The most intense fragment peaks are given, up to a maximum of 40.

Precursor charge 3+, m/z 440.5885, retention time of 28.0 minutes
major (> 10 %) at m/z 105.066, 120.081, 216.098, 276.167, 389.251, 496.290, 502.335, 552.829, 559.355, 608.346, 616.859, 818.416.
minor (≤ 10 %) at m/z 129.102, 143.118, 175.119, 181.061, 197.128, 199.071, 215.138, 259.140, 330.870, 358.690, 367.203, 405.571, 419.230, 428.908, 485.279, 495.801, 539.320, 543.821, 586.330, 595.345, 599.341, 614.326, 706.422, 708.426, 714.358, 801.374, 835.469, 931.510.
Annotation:
y(1): 175.119
y(2): 276.167
y(3): 389.251
y(4): 502.335
y(5): 559.355
y(6): 706.422
y(7): 835.469
y(8) 2+: 496.290
y(9) 2+: 552.829
y(10) 2+: 616.859
b(2): 216.098
b(4): 485.279
b(5): 614.326
b(7): 818.416
y(2)-NH3: 259.140
y(9)-H2O 2+: 543.821
y(10)-NH3 2+: 608.346
b(2)-NH3: 199.071
a(5): 586.330
int LT-H2O: 197.128
int LT: 215.138
imm F: 120.081
Candidate: SQLREFGLLTR [0.99]
Monoisotopic mass: 1318.7357 Da | Intensity explained: 79% | Protein match: Small ribosomal subunit protein uS9 (rpsI, B2URH5) | Position in protein: 97-107 | Measured neutral mass: 1318.744 Da

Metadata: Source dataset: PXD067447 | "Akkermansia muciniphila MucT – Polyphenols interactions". Sample source (organism): Akkermansia muciniphila ATCC BAA-835. Recorded for this sample: strain: MucT (ATCC BAA-835); material: cells; medium: basal medium; treatment: vehicle control; time: 12 h. Protein cleavage by trypsin. Acquisition details: instrument Orbitrap Exploris 480, fragmentation HCD.